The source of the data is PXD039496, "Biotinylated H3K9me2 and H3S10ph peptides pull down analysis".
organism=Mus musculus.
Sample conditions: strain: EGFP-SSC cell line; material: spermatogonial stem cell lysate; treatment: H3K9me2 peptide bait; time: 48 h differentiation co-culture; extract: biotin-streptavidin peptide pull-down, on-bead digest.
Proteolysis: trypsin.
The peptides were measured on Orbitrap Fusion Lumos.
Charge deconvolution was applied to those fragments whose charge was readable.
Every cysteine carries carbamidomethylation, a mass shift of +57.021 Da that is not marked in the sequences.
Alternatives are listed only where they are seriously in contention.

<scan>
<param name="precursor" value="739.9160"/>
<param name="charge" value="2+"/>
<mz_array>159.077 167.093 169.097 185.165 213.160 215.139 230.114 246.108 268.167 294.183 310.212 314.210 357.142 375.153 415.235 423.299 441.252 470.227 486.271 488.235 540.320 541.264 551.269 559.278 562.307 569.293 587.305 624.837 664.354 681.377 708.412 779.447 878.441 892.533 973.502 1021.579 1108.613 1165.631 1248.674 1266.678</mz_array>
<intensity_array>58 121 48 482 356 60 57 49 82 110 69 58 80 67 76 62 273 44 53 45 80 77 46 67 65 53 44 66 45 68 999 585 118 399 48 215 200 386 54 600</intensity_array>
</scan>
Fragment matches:
294.183 → y2+ +FK
441.252 → y3+ +F
540.320 → y4+ +V
708.412 → y6+ +PA
779.447 → y7+ +A
892.533 → y8+ +L
1021.579 → y9+ +E
1108.613 → y10+ +S
1165.631 → y11+ +G
1266.678 → y12+ +T
213.160 → b2+ +VL
314.210 → b3+ +T
587.305 → b6+ +GSE
1248.674 → y12-H2O+
624.837 → y12-H2O++
681.377 → y13-H2O++
569.293 → b6-H2O+
185.165 → a2+
159.077 → internal TG
169.097 → internal AP
215.139 → internal LT
246.108 → internal TGS
268.167 → internal PAV
375.153 → internal TGSE
415.235 → internal PAVF
562.307 → internal PAVFF
Interpretation: VLTGSELAPAVFFK, 99%
Monoisotopic mass: 1477.8181 Da; Precursor mass error: -0.4 ppm; Intensity explained: 86%; Bonds covered: 10 of 13; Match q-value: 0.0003; Protein match: Scm polycomb group protein like 2 (Scml2, B1AVB3); Position in protein: 125-138; Measured neutral mass: 1477.817 Da